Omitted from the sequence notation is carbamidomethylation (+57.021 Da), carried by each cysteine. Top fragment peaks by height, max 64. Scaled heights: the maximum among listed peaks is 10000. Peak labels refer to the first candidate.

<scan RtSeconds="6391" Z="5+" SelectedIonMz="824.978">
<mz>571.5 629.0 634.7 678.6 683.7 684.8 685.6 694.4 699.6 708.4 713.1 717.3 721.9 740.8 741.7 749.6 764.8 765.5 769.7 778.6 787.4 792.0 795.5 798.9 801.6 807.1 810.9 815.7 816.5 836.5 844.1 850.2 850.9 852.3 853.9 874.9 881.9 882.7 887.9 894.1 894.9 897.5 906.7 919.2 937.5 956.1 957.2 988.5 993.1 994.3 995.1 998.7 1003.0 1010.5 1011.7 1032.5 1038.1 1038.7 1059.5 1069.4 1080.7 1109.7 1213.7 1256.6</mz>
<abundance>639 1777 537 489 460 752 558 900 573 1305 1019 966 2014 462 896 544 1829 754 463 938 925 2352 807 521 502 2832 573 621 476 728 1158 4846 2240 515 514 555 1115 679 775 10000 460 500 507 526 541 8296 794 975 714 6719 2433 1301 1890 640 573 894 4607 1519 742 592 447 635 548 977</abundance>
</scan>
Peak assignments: 694.4 is y5; 765.5 is y6; 836.5 is y7; 937.5 is y8; 1038.7 is y9; 741.7 is y14^2; 792.0 is y15^2; 764.8 is y21^3; 807.1 is y22^3; 850.2 is y23^3; 894.1 is y24^3; 956.1 is y25^3; 994.3 is y26^3; 1038.1 is y27^3; 795.5 is b8; 1010.5 is b10; 1256.6 is b12; 629.0 is b12^2; 787.4 is b14^2; 1213.7 is b21^2
Candidate sequences: {"IGETHEGASQMDWMEQEQDR(+10.01)GITITSAATTAAWEGHR(+10.01)": "confident"}
Matched intensity: 59%; Protein: Elongation factor G (fusA, A6QEJ9); Location: 40-76; Species: Staphylococcus aureus; Order not shown by the fragments: I1-A8, S9-Q10, E17-G21, I24-A28, W33-R37

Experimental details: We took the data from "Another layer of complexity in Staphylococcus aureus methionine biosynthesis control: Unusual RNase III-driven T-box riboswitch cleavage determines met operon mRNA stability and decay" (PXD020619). Organism of origin: Staphylococcus aureus subsp. aureus str. Newman. Proteins were cut into peptides with trypsin. Fragmentation: CID. Fragment m/z values are accurate only to about 0.5.